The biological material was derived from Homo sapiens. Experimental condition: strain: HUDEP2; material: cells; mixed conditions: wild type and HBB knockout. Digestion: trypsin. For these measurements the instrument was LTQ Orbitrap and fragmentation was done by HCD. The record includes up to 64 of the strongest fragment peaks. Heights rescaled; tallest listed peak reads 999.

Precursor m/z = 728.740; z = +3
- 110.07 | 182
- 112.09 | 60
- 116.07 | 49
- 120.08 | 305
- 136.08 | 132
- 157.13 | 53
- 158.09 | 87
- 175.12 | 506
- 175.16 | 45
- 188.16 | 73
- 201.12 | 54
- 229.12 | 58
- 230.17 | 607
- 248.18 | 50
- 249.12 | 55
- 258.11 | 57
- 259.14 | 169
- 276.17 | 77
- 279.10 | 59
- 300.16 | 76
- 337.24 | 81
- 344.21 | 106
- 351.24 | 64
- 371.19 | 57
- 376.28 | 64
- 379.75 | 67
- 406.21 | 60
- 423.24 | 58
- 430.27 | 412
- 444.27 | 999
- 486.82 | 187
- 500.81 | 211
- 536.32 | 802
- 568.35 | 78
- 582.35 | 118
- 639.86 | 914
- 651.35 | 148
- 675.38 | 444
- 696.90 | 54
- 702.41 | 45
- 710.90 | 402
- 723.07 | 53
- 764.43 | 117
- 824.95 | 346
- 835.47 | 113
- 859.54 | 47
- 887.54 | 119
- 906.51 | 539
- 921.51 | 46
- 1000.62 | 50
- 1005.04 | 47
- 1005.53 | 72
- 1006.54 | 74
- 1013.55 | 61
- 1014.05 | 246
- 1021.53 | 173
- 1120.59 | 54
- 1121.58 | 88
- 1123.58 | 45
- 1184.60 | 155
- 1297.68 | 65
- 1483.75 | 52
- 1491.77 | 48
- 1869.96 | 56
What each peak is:
175.12  y1 +R
276.17  y2 +T
423.24  y3 +F
536.32  y4 +L
651.35  y5 +D
764.43  y6 +I
835.47  y7 +A
906.51  y8 +A
1021.53  y9 +D
1184.60  y10 +Y
1297.68  y11 +I
1483.75  y13 +GE
344.21  b1 +[+229.1629]-N
351.24  b2 2+ +K[+229.1629]
379.75  b3 2+ +G
887.54  b4 +E
444.27  b4 2+
1000.62  b5 +I
500.81  b5 2+
582.35  b6 2+ +Y
639.86  b7 2+ +D
675.38  b8 2+ +A
710.90  b9 2+ +A
824.95  b11 2+ +ID
158.09  y1-NH3
259.14  y2-NH3
406.21  y3-NH3
859.54  a4
723.07  p-NH3 3+
201.12  int(ID-CO)
229.12  int(ID)
249.12  int(FT)
258.11  int(DAA)
279.10  int(YD)
300.16  int(GEI)
371.19  int(DAAI)
112.09  R-NH3 immonium
120.08  F immonium
136.08  Y immonium
230.17  tag ion
Possible sequences:
#1 [+229.1629]-NK[+229.1629]GEIYDAAIDLFTR (99%)
Monoisotopic mass: 2183.1992 Da
Share of listed intensity explained: 80%
Backbone bonds with an ion: 14 of 14
Protein: Phosphatidylinositol 4,5-bisphosphate 3-kinase catalytic subunit alpha isoform (PIK3CA, P42336)
Residues: 885-899
Order taken from the database: none